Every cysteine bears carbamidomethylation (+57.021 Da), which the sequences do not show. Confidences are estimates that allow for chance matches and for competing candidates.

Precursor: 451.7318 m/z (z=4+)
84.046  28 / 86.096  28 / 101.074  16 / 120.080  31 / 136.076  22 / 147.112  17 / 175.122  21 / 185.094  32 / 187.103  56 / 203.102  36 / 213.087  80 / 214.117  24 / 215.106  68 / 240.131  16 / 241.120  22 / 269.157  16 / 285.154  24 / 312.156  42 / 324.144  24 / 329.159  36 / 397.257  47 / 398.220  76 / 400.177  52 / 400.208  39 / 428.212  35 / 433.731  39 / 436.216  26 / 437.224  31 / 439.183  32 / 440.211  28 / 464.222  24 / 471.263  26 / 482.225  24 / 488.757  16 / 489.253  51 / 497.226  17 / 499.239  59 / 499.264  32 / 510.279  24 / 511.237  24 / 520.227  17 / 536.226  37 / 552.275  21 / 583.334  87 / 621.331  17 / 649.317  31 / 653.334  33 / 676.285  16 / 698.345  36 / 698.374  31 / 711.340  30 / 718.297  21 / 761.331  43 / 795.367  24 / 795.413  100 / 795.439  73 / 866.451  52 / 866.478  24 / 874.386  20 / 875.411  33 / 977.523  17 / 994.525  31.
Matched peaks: 147.112 (y1+), 397.257 (y3+), 583.334 (y4+), 698.374 (y5+), 795.413 (y6+), 866.451 (y7+), 433.731 (y7++), 994.525 (y8+), 653.334 (y11++), 215.106 (b2+), 428.212 (b4+), 711.340 (b7+), 488.757 (y8-H2O++), 489.253 (y8-NH3++), 482.225 (b5-NH3+), 285.154 (internal-VNA), 312.156 (internal-PDV), 536.226 (internal-PDWH), 84.046 (Q-NH3 immonium), 86.096 (L/I immonium)
Potential peptides:
1) VDVNAPDVQAPDWHLK, 0.99
Theoretical neutral mass: 1802.8951 Da | Share of listed intensity explained: 38% | Bonds covered: 11 of 15 | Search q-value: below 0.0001 | Protein match: Neuroblast differentiation-associated protein AHNAK (AHNAK, Q09666) | Protein positions: 2494-2509 | Protein's organism: Homo sapiens

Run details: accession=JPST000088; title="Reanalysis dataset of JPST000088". Sample organism: Homo sapiens. Protein digestion was performed with trypsin. Data were collected on TripleTOF 5600.